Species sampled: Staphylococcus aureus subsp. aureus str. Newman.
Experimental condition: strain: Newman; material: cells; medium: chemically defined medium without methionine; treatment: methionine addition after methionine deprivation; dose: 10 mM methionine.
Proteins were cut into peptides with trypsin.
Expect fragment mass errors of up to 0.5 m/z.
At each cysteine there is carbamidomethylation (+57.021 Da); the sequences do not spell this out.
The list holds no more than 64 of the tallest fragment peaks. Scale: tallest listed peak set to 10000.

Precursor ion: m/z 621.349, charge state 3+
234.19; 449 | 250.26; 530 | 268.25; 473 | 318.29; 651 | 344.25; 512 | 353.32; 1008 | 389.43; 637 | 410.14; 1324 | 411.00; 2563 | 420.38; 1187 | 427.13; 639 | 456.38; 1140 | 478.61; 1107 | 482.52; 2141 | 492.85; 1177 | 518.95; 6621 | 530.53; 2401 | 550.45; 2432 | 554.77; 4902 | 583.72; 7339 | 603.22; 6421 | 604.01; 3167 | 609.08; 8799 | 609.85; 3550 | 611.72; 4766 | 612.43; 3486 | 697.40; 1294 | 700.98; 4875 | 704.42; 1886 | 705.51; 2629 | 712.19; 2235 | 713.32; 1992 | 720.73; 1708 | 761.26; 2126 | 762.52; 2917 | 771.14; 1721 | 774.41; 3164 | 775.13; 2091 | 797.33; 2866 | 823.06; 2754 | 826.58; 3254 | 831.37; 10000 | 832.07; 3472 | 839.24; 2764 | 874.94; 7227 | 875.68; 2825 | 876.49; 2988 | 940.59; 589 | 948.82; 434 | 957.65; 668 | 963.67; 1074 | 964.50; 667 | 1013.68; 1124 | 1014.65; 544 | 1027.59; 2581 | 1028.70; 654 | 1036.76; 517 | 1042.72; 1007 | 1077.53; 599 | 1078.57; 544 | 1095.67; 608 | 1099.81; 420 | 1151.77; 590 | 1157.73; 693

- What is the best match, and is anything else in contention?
  LSNFLK(+8.01)DSEDK(+8.01)LTSIK(+8.01), 99%

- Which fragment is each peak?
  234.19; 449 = none | 250.26; 530 = y2-H2O | 268.25; 473 = y2 | 318.29; 651 = none | 344.25; 512 = none | 353.32; 1008 = y6^2 | 389.43; 637 = none | 410.14; 1324 = none | 411.00; 2563 = y7^2 | 420.38; 1187 = none | 427.13; 639 = none | 456.38; 1140 = y4 | 478.61; 1107 = none | 482.52; 2141 = none | 492.85; 1177 = none | 518.95; 6621 = y9^2 | 530.53; 2401 = none | 550.45; 2432 = none | 554.77; 4902 = y14^3 | 583.72; 7339 = y15^3 | 603.22; 6421 = none | 604.01; 3167 = none | 609.08; 8799 = none | 609.85; 3550 = none | 611.72; 4766 = none | 612.43; 3486 = none | 697.40; 1294 = none | 700.98; 4875 = y12^2 | 704.42; 1886 = none | 705.51; 2629 = y6 | 712.19; 2235 = none | 713.32; 1992 = none | 720.73; 1708 = none | 761.26; 2126 = none | 762.52; 2917 = none | 771.14; 1721 = none | 774.41; 3164 = y13^2 | 775.13; 2091 = none | 797.33; 2866 = none | 823.06; 2754 = none | 826.58; 3254 = b7 | 831.37; 10000 = y14^2 | 832.07; 3472 = none | 839.24; 2764 = none | 874.94; 7227 = y15^2 | 875.68; 2825 = none | 876.49; 2988 = none | 940.59; 589 = none | 948.82; 434 = none | 957.65; 668 = none | 963.67; 1074 = none | 964.50; 667 = none | 1013.68; 1124 = none | 1014.65; 544 = none | 1027.59; 2581 = none | 1028.70; 654 = none | 1036.76; 517 = y9 | 1042.72; 1007 = b9 | 1077.53; 599 = none | 1078.57; 544 = none | 1095.67; 608 = none | 1099.81; 420 = none | 1151.77; 590 = y10 | 1157.73; 693 = b10